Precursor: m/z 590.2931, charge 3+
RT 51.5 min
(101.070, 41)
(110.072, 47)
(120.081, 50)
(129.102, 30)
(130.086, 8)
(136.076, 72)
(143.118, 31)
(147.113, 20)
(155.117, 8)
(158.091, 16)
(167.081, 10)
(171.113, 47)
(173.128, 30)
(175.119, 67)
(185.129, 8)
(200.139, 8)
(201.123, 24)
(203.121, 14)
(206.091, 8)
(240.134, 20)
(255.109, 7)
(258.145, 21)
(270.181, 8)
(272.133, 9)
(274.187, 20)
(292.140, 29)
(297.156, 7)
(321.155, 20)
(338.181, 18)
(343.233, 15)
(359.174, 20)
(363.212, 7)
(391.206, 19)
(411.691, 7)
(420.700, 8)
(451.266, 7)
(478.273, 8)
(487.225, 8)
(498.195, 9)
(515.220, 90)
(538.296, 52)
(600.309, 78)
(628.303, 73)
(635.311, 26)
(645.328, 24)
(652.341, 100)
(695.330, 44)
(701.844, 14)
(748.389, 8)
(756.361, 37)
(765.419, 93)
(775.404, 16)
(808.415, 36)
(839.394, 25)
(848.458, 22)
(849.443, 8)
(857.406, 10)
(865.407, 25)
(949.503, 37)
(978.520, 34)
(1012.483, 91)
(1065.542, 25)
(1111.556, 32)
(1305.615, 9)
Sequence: DRENLQTM(+15.99)LNSLYR
Confidence: 0.99
PTMs: oxidation on M8
Intensity explained: 54%
Bonds covered: 11 of 13
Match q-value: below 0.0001
From protein: Uncharacterized protein (HMPREF9195_01359, A0AA87TGH2)
Residues: 14-27
Neutral mass: 1767.857 Da
Order not fixed by the main ion series: D1-R2, E3-N4
Assignments:
imm. Q: 101.07
imm. Y: 136.08
y1-NH3: 158.09
internal-SL-CO: 173.13
y1: 175.12
internal-SL: 201.12
b2-NH3: 255.11
b2: 272.13
y2-NH3: 321.16
y2: 338.18
b7-NH3++: 420.70
y3: 451.27
a4: 487.23
b4-NH3: 498.20
b4: 515.22
y4: 538.30
a5: 600.31
b5: 628.30
y5-NH3: 635.31
y5: 652.34
y6-NH3: 748.39
b6: 756.36
y6: 765.42
b7-H2O: 839.39
y7-CH4SO: 848.46
b7: 857.41
y8-CH4SO: 949.50

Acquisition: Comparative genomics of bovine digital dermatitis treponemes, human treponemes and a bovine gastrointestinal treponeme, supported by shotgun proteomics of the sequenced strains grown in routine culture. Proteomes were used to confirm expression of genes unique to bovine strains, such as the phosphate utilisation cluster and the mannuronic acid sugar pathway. Conditions of this sample: material: cell pellet. Cleavage enzyme: trypsin. Tandem mass spectra were obtained on Q Exactive.